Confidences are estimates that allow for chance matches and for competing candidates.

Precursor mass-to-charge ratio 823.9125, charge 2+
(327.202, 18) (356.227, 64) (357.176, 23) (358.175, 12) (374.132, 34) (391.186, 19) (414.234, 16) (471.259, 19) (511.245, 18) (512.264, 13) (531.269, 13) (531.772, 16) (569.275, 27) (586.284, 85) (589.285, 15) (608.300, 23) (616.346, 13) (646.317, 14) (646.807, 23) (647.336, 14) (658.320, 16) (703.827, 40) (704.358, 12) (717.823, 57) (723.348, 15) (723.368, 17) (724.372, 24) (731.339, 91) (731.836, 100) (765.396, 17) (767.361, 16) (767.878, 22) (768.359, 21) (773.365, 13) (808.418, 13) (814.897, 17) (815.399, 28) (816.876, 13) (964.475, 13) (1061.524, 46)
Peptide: IVNSGDPAEAFEAAQK (probable)
Mods: none | Molecular formula: C71H111N19O26 | Calculated mass: 1645.7948 Da | Precursor mass error: +9.5 ppm | Explained intensity: 35% | Organism: Phocaeicola dorei | Observed mass: 1645.810 Da
Peak labels: b3 = 327.202; int(NSGD) = 374.132; b4 = 414.234; b5 = 471.259; y10^2+ = 531.269; y10^2+ isotope = 531.772; b6 = 586.284; y14^2+ = 717.823; y15^2+ = 767.361; parent-H2O^2+ = 814.897; parent-NH3^2+ = 815.399; y9 = 964.475; y10 = 1061.524

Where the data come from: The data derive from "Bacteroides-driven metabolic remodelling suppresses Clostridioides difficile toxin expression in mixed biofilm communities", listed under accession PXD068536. The sample was taken from Phocaeicola dorei CL02T00C15. Recorded for this sample: strain: CL02T00C15; medium: SAB+ broth. Peptides were produced with trypsin as the protease. The measurements were made on timsTOF Pro.